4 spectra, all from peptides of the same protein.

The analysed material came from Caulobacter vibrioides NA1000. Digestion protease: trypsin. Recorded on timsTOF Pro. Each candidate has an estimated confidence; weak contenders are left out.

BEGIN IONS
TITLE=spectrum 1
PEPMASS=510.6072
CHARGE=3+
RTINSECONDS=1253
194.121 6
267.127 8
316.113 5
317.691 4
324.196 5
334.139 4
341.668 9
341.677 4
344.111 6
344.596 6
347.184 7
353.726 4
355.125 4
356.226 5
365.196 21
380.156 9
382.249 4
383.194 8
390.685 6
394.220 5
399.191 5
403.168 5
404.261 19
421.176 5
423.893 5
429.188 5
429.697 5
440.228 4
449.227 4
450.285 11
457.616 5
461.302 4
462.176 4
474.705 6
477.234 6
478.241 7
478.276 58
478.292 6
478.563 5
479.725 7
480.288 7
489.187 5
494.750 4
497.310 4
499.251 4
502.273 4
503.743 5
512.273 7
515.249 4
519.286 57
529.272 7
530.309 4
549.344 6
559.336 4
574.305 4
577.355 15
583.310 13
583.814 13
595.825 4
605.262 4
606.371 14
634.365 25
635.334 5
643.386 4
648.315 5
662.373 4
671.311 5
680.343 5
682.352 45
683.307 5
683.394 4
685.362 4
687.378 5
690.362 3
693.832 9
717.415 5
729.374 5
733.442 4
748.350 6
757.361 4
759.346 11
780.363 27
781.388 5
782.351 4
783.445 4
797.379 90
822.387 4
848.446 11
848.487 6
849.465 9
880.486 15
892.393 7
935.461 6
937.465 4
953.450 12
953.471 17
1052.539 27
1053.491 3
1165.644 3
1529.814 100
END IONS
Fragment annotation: 404.261 = y3 | 519.286 = y4 | 682.352 = y5 | 341.677 = y5++ | 797.379 = y6 | 399.191 = y6++ | 953.471 = y8 | 477.234 = y8++ | 1052.539 = y9 | 1165.644 = y10 | 583.310 = y10++ | 365.196 = b3 | 478.276 = b4 | 577.355 = b5 | 634.365 = b6 | 317.691 = b6++ | 733.442 = b7 | 848.446 = b8 | 194.121 = y3-NH3++ | 780.363 = y6-NH3 | 390.685 = y6-NH3++ | 935.461 = y8-H2O | 574.305 = y10-H2O++ | 347.184 = b3-H2O | 559.336 = b5-H2O | 450.285 = a4 | 606.371 = a6 | 1529.814 = p | 583.814 = y10++ M+1
Candidate: HQVLVGVDYDKTR
Posterior probability: 0.99

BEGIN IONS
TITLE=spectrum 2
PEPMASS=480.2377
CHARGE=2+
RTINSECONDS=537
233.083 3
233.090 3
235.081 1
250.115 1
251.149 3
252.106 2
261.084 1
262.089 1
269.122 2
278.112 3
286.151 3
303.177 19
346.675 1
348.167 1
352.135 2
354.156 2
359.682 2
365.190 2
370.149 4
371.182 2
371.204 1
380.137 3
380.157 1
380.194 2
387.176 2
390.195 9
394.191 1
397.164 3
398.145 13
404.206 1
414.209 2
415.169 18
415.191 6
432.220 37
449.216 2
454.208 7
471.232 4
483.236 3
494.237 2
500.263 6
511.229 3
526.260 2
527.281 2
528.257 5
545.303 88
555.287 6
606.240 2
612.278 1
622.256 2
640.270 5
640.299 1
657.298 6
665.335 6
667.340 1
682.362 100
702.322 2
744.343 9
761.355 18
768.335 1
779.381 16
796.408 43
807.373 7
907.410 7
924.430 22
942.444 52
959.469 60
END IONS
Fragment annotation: 303.177 = y2 | 432.220 = y3 | 545.303 = y4 | 682.362 = y5 | 796.408 = y6 | 278.112 = b2 | 415.169 = b3 | 528.257 = b4 | 657.298 = b5 | 286.151 = y2-NH3 | 414.209 = y3-H2O | 415.191 = y3-NH3 | 665.335 = y5-NH3 | 779.381 = y6-NH3 | 390.195 = y6-NH3++ | 261.084 = b2-NH3 | 397.164 = b3-H2O | 398.145 = b3-NH3 | 511.229 = b4-NH3 | 640.270 = b5-NH3 | 768.335 = b6-NH3 | 250.115 = a2 | 387.176 = a3 | 500.263 = a4 | 471.232 = p-H2O++ | 959.469 = p | 251.149 = int(HL) | 252.106 = int(NH) | 365.190 = int(NHL) | 380.194 = int(HLE) | 494.237 = int(NHLE)
Candidate: YNHLEQR
Posterior probability: 0.99

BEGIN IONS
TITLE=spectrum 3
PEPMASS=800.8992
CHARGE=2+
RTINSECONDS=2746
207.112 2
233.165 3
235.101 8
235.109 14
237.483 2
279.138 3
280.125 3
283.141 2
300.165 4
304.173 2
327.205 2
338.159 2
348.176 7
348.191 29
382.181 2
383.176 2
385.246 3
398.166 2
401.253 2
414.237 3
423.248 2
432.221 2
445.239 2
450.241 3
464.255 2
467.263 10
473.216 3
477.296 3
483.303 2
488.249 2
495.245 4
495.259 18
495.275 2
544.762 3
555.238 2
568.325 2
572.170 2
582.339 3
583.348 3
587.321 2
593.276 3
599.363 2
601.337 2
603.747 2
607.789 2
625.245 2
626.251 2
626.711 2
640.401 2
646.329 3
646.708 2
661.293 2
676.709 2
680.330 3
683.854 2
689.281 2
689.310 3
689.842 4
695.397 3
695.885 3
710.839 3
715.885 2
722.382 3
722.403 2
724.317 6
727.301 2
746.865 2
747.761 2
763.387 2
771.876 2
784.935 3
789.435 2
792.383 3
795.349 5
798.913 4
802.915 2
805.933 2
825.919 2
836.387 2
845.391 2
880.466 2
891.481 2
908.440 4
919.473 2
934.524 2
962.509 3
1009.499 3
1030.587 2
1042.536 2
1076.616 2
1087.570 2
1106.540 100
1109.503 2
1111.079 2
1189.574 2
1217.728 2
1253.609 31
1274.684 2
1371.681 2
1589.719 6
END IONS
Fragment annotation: 625.245 = y5 | 724.317 = y6 | 795.349 = y7 | 908.440 = y8 | 1009.499 = y9 | 1106.540 = y10 | 1253.609 = y11 | 683.854 = y12++ | 235.109 = b2 | 348.191 = b3 | 495.259 = b4 | 1042.536 = y10-CH4SO | 544.762 = y10-H2O++ | 1087.570 = b10-H2O | 207.112 = a2 | 467.263 = a4 | 792.383 = p-NH3++ | 385.246 = int(TLAV)
Candidate: YAIFPTLAVEM(ox)SDK
Posterior probability: 0.99

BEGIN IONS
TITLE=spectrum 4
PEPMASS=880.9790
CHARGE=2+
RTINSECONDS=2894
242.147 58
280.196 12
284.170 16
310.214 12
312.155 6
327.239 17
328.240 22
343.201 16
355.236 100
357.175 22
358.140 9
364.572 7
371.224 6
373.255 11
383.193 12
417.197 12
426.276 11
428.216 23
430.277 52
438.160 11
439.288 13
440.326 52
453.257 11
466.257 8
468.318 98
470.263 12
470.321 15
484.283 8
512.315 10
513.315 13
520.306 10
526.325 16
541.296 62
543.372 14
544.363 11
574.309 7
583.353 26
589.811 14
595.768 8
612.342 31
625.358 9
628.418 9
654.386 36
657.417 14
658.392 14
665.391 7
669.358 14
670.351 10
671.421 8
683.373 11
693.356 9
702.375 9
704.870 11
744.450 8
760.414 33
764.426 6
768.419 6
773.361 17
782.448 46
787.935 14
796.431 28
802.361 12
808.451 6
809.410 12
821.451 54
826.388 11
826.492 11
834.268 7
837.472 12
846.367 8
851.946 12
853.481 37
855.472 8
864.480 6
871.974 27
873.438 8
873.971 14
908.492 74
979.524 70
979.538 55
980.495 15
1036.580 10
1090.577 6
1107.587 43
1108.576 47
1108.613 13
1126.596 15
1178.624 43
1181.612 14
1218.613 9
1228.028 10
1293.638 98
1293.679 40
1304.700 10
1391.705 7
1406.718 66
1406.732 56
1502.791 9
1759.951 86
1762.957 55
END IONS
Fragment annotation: 373.255 = y3 | 430.277 = y4 | 543.372 = y5 | 658.392 = y6 | 821.451 = y7 | 908.492 = y8 | 979.524 = y9 | 1107.587 = y10 | 1178.624 = y11 | 589.811 = y11++ | 1293.638 = y12 | 1406.732 = y13 | 760.414 = y14++ | 242.147 = b3 | 355.236 = b4 | 468.318 = b5 | 583.353 = b6 | 654.386 = b7 | 782.448 = b8 | 853.481 = b9 | 1218.613 = b12 | 526.325 = y5-NH3 | 1090.577 = y10-NH3 | 1502.791 = y14-NH3 | 764.426 = b8-H2O | 327.239 = a4 | 440.326 = a5 | 871.974 = p-H2O++ | 428.216 = int(IDAQ)
Candidate: GLALIDAQASYDLGVVR
Posterior probability: 0.99

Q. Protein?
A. Ferrichrome-iron receptor (CCNA_01856, A0A0H3C999).

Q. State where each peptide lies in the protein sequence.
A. YAIFPTLAVEMSDK (262-275), YNHLEQR (284-290), HQVLVGVDYDKTR (400-412), GLALIDAQASYDLGVVR (675-691).

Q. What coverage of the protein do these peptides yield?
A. 51 out of 732 residues (7%).